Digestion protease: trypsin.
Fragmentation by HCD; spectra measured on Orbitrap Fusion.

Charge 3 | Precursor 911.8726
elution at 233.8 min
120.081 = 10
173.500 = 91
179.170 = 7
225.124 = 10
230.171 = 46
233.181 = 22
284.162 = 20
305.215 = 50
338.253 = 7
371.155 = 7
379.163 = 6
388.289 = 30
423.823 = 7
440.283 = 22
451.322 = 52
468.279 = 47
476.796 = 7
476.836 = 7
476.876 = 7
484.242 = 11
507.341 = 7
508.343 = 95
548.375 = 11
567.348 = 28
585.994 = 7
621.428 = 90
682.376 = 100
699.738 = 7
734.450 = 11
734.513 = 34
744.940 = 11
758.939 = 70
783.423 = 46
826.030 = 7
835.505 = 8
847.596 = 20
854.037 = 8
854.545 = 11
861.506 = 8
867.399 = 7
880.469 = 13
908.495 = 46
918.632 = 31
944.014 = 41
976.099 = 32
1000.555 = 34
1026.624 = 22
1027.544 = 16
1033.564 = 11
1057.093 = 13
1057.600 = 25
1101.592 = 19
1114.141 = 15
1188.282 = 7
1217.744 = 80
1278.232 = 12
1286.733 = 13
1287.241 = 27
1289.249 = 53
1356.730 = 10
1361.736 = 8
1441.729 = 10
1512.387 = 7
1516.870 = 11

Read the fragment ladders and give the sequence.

A neutral mass of 2732.596 Da follows from the precursor at m/z 911.8726 with charge 3+.

y series, reading in from the C-terminus, initial value water plus a proton (19.018):
y1 451.322: +432.304 = K(+304.21)
y2 508.343: +57.021 = G
y3 621.428: +113.085 = L/I
y4 734.513: +113.085 = L/I
y5 847.596: +113.083 = L/I
y6 918.632: +71.036 = A
y 1217.744: +299.112 = a gap, left open
From the final y ion to the whole peptide (MH+): 1515.86 = a gap, left open

b-ion series, N-terminus onward, starting at 1.007 (a proton):
b1 468.279: +467.272 = Y with the terminal +304.21
b2 567.348: +99.069 = V
b3 682.376: +115.028 = D
b4 783.423: +101.047 = T
b5 880.469: +97.046 = P
b6 1027.544: +147.075 = F
b8 1516.870: +489.326 = a gap that may be G + K(+304.21) (this step gives no order)

Sequence with mass gaps: [TMTpro]-YVDTPF(489.326 Da)(299.112 Da)ALLLGK[TMTpro]. L = Leu or Ile.

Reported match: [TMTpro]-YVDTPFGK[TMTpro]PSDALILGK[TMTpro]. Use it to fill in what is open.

GK[TMTpro] accounts for the 489.326 gap (calc. 489.324).
PSD accounts for the 299.112 gap (calc. 299.112).
Whole peptide: calculated 2732.593 Da, measured 2732.596.

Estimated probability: 99%
Fragment ions: 451.322 y1; 508.343 y2; 621.428 y3; 734.513 y4; 847.596 y5; 918.632 y6; 1217.744 y9; 854.037 y11 2+; 976.099 y13 2+; 1026.624 y14 2+; 468.279 b1; 567.348 b2; 682.376 b3; 783.423 b4; 880.469 b5; 1027.544 b6; 1516.870 b8; 758.939 b8 2+; 908.495 b11 2+; 944.014 b12 2+; 1000.555 b13 2+; 1057.093 b14 2+; 440.283 a1; 371.155 internal PSDA; 484.242 internal PSDAL; 734.450 internal PFGK[TMTpro]; 120.081 imm. F; 305.215 tag ion; 854.545 y11 2+ isotope; 1057.600 b14 2+ isotope